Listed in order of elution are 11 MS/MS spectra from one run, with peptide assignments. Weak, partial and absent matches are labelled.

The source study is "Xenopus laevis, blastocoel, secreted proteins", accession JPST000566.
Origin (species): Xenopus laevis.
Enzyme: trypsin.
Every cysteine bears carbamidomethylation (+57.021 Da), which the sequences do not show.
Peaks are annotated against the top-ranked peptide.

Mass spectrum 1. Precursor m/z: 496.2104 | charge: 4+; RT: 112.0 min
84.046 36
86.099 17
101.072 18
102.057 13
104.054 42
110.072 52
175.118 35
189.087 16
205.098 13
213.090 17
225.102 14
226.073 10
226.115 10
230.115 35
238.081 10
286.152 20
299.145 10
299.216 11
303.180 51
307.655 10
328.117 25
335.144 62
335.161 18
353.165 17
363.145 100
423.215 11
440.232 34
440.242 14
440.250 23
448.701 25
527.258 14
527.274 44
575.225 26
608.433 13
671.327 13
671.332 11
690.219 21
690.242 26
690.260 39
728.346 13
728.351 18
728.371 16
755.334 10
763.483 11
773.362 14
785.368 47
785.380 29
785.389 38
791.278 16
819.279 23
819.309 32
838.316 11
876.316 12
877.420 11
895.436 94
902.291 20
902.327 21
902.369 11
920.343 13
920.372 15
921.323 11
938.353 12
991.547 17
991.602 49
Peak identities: 175.118: y1; 303.180: y2; 440.232: y3; 527.274: y4; 307.655: y5++; 671.327: y6; 728.346: y7; 785.368: y8; 938.353: b9; 286.152: y2-NH3; 423.215: y3-NH3; 299.145: y5-NH3++; 448.701: y9-NH3++; 363.145: b4-H2O; 575.225: b6-H2O; 690.242: b7-H2O; 920.343: b9-H2O; 102.057: a1; 213.090: PD internal; 225.102: SH internal; 328.117: PDD internal; 335.144: SHQ-H2O internal; 353.165: SHQ internal; 84.046: imm. E-H2O; 101.072: imm. Q; 104.054: imm. M; 110.072: imm. H
Ranked matches:
1. EGGHPDDETMQGGGSSHQR, probability 99%

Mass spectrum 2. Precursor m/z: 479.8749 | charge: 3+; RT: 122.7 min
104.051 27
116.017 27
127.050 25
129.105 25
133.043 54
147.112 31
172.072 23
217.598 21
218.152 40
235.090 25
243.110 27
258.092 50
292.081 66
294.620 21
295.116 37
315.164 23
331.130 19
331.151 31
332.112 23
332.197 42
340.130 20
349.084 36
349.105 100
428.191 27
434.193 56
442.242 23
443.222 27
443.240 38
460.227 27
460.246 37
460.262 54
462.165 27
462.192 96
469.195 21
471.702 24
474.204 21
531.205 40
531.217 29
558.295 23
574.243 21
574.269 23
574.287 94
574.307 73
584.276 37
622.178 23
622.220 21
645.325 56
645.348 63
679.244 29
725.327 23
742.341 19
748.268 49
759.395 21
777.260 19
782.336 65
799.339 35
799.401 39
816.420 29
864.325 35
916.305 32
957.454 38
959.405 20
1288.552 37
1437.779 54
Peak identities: 147.112: y1; 218.152: y2; 332.197: y3; 460.246: y4; 574.287: y5; 645.325: y6; 759.395: y7; 816.420: y8; 292.081: b2; 349.105: b3; 462.192: b4; 622.220: b5; 679.244: b6; 864.325: b8; 129.105: y1-H2O; 315.164: y3-NH3; 442.242: y4-H2O; 443.222: y4-NH3; 742.341: y7-NH3; 799.401: y8-NH3; 959.405: y9-NH3; 434.193: a4; 474.204: prec-NH3+++; 243.110: GNA internal; 331.151: CGL internal; 428.191: NANQ internal; 104.051: imm. M; 133.043: imm. C(cam)
Ranked matches:
1. MCGLCGNANQNAK, probability 99%

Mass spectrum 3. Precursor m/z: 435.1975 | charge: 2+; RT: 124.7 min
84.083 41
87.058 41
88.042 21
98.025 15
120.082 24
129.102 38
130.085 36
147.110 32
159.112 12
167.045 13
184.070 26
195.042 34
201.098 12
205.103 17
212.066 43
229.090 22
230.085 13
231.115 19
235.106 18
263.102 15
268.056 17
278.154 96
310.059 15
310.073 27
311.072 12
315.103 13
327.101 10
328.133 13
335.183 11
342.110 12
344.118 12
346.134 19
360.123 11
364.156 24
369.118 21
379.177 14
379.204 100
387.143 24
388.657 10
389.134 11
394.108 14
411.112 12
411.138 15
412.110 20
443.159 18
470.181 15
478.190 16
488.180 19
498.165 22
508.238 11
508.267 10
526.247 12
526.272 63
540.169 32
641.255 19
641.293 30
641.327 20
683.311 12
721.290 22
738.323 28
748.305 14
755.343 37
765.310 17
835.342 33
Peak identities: 147.110: y1; 278.154: y2; 379.204: y3; 526.272: y4; 641.293: y5; 755.343: y6; 229.090: b2; 344.118: b3; 129.102: y1-H2O; 130.085: y1-NH3; 508.267: y4-H2O; 738.323: y6-NH3; 212.066: b2-NH3; 327.101: b3-NH3; 87.058: a1; 201.098: a2; 235.106: DF-CO internal; 263.102: DF internal; 478.190: NDFT internal; 84.083: imm. K-NH3; 88.042: imm. D; 120.082: imm. F
Ranked matches:
1. NNDFTMK, probability 95%

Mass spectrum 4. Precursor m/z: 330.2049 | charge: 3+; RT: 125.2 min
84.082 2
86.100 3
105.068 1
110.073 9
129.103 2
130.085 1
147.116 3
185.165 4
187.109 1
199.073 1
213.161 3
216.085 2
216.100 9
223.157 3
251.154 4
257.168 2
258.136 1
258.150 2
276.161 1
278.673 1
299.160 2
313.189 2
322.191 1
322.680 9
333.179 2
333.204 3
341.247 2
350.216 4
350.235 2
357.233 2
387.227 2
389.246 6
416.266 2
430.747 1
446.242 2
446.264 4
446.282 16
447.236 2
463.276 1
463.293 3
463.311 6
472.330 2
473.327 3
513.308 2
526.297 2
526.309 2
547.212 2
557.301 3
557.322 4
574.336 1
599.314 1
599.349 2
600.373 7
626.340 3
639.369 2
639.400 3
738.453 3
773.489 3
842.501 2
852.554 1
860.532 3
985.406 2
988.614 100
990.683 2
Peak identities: 147.116: y1; 276.161: y2; 389.246: y3; 526.297: y4; 639.400: y5; 738.453: y6; 251.154: b2; 350.216: b3; 463.311: b4; 600.373: b5; 357.233: b6++; 842.501: b7; 129.103: y1-H2O; 130.085: y1-NH3; 258.150: y2-H2O; 223.157: a2; 988.614: prec; 84.082: imm. K-NH3; 86.100: imm. L/I; 110.073: imm. H
Ranked matches:
1. HLVLHLEK, probability 95%

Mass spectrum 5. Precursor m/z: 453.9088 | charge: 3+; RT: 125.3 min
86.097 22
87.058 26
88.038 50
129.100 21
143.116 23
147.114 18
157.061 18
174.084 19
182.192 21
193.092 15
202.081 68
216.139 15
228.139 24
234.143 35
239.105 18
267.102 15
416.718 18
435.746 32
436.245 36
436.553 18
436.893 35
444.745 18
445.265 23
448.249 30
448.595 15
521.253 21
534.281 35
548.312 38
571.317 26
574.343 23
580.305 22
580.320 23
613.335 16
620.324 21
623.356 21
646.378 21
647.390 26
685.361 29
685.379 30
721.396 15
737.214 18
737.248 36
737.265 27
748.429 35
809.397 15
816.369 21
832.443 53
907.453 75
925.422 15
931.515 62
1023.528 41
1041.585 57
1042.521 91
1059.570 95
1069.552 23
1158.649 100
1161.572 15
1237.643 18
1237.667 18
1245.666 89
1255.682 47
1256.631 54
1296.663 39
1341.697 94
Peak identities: 147.114: y1; 234.143: y2; 548.312: y5; 685.361: y6; 832.443: y7; 416.718: y7++; 931.515: y8; 1059.570: y9; 1158.649: y10; 1245.666: y11; 623.356: y11++; 202.081: b2; 216.139: y2-H2O; 1041.585: y9-H2O; 1042.521: y9-NH3; 571.317: y10-NH3++; 87.058: a1; 174.084: a2; 448.249: prec-NH3+++; 228.139: VQ internal
Ranked matches:
1. NSVQVFHSQVSK, probability 95%

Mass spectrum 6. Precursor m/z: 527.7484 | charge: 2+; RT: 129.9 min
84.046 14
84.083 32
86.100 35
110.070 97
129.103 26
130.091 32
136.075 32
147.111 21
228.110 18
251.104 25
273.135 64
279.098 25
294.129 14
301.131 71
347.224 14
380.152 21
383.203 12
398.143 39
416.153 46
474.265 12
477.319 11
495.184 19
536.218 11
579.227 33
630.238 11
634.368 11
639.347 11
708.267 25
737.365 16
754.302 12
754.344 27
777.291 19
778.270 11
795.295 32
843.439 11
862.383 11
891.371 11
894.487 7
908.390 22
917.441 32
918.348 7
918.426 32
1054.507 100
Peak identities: 147.111: y1; 639.347: y5; 416.153: b4; 908.390: b8; 129.103: y1-H2O; 130.091: y1-NH3; 737.365: y6-NH3; 398.143: b4-H2O; 891.371: b8-NH3; 84.046: imm. E-H2O; 84.083: imm. K-NH3; 136.075: imm. Y
Ranked matches:
1. ENGDVVYMK, probability 40%
2. YHSDEYIK, probability 5%
Different peptides fit this precursor.

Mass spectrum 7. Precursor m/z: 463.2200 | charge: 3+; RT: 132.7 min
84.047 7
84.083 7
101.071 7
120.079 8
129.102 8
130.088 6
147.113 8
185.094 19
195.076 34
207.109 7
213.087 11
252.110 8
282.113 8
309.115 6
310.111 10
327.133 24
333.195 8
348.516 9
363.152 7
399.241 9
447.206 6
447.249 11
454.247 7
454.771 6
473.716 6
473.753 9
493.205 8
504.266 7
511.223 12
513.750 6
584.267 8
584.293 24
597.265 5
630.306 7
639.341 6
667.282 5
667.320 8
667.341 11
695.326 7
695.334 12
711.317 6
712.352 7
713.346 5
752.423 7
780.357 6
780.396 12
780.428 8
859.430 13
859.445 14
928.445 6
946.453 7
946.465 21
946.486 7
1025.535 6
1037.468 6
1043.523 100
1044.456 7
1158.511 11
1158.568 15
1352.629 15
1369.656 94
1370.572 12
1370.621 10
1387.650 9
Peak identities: 147.113: y1; 333.195: y2; 447.249: y3; 584.293: y4; 712.352: y5; 859.430: y6; 946.453: y7; 473.716: y7++; 1043.523: y8; 1158.511: y9; 630.306: y10++; 129.102: y1-H2O; 130.088: y1-NH3; 695.326: y5-NH3; 928.445: y7-H2O; 1025.535: y8-H2O; 513.750: y8-NH3++; 213.087: b2-NH3; 327.133: b3-H2O; 511.223: b5-H2O; 1037.468: b9-H2O; 101.071: a1; 1387.650: prec; 711.317: PSFQHN internal; 84.047: imm. Q-NH3; 84.083: imm. K-NH3; 120.079: imm. F; 713.346: y5 iso1
Ranked matches:
1. QTDPSFQHNWK, probability 99%

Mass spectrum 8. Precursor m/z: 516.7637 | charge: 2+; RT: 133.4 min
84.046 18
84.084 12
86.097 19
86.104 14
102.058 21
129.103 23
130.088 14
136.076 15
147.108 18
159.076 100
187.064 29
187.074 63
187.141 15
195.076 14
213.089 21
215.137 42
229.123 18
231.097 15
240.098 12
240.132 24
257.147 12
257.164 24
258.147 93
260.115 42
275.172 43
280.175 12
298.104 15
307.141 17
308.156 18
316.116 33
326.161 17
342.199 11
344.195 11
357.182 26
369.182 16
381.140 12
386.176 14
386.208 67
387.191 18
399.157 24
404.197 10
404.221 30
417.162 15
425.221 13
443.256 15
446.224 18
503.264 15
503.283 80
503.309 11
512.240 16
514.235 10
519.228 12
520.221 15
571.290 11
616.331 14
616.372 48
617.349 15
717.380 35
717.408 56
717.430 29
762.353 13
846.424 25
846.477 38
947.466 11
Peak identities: 147.108: y1; 275.172: y2; 404.221: y3; 503.283: y4; 616.372: y5; 717.408: y6; 846.477: y7; 187.074: b2; 316.116: b3; 417.162: b4; 129.103: y1-H2O; 130.088: y1-NH3; 257.164: y2-H2O; 258.147: y2-NH3; 386.208: y3-H2O; 387.191: y3-NH3; 298.104: b3-H2O; 399.157: b4-H2O; 512.240: b5-H2O; 159.076: a2; 213.089: ET-H2O internal; 215.137: TL internal; 229.123: VE internal; 231.097: ET internal; 342.199: LVE internal; 357.182: VEQ internal; 443.256: ETLV internal; 84.046: imm. E-H2O; 84.084: imm. K-NH3; 86.097: imm. L/I; 102.058: imm. E
Ranked matches:
1. DAETLVEQK, probability 90%

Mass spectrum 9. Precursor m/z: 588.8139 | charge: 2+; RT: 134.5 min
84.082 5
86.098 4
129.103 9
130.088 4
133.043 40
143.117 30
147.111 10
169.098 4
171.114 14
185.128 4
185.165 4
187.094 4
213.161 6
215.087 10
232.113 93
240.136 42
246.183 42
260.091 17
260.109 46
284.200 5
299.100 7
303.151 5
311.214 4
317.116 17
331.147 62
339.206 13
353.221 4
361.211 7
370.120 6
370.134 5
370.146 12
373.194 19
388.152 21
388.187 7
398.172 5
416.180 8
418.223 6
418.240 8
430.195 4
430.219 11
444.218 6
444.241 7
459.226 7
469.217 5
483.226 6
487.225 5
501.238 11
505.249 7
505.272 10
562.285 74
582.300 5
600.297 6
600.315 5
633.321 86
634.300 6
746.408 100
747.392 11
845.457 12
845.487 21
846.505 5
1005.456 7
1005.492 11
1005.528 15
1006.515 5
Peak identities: 147.111: y1; 246.183: y2; 361.211: y3; 418.223: y4; 505.272: y5; 562.285: y6; 633.321: y7; 746.408: y8; 845.487: y9; 1005.492: y10; 171.114: b2; 331.147: b3; 430.219: b4; 129.103: y1-H2O; 130.088: y1-NH3; 143.117: a2; 303.151: a3; 185.128: LA internal; 185.165: VL-CO internal; 213.161: VL internal; 232.113: VC-CO internal; 260.091: SGD internal; 260.109: VC internal; 284.200: VLA internal; 317.116: GSGD internal; 373.194: CVL internal; 84.082: imm. K-NH3; 86.098: imm. L/I; 133.043: imm. C(cam); 846.505: y9 iso1
Ranked matches:
1. AVCVLAGSGDVK picked at isotope +1, probability 90%

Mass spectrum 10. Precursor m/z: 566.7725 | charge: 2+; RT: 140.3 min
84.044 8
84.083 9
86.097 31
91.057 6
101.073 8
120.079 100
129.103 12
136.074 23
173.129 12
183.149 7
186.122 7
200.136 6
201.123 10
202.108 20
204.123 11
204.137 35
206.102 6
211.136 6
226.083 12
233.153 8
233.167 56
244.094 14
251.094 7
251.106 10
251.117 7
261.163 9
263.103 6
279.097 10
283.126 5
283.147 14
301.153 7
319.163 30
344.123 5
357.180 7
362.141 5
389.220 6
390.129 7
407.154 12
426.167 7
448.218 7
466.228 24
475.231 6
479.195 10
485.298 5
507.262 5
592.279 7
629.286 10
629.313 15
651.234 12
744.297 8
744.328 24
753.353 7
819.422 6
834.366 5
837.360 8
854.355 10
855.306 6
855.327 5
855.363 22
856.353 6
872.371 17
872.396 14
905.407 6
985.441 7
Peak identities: none
Ranked matches: not identified

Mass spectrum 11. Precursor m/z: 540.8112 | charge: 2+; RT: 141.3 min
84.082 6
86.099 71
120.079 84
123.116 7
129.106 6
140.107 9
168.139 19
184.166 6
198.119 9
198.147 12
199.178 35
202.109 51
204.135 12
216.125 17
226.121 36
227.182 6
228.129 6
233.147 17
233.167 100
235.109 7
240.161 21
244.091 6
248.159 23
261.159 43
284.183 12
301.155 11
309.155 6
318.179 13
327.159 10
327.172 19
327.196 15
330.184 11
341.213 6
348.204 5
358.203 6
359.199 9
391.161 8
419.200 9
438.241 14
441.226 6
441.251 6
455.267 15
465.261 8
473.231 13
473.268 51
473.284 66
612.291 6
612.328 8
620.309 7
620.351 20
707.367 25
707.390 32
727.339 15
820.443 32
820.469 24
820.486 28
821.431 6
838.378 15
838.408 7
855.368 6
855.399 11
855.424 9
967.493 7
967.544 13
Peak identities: 248.159: y2; 473.268: y4; 620.351: y5; 707.367: y6; 820.469: y7; 967.544: y8; 261.159: b2; 358.203: y3-H2O; 359.199: y3-NH3; 455.267: y4-H2O; 228.129: y4-H2O++; 233.167: a2; 226.121: PQ internal; 235.109: SF internal; 84.082: imm. K-NH3; 86.099: imm. L/I; 120.079: imm. F
Ranked matches:
1. LFLSFPQTK, probability 95%